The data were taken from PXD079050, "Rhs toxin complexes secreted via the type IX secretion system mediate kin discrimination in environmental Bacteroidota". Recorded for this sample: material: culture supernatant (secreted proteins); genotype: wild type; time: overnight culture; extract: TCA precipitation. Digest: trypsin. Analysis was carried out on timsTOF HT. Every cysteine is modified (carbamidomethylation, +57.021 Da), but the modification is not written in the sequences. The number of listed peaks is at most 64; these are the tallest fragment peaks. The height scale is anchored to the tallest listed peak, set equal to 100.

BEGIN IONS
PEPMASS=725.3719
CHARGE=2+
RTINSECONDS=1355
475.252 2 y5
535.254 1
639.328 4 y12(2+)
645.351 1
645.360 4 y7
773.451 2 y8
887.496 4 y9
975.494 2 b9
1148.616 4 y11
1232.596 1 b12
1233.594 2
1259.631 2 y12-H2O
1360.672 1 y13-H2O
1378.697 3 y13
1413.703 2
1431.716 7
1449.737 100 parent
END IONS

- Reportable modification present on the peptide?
  No reportable modification.

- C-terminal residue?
  K = lysine.

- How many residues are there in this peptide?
  It contains 14 residues.

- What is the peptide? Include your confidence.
  1) ATENFNKGLAADAK, probability 0.99

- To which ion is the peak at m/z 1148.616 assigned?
  You are looking at y11 at m/z 1148.616, which corresponds to the last 11 residues (NFNKGLAADAK), charge 1+.

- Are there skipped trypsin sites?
  The peptide has 1, after K7.

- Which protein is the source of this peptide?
  Tetratricopeptide repeat protein (D1631_17585, A0A3M7TKP4), residues 80 to 93; number of other genes with the same peptide: 1.

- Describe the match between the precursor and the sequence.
  theoretical_mz=725.3703; error=+2.3 ppm.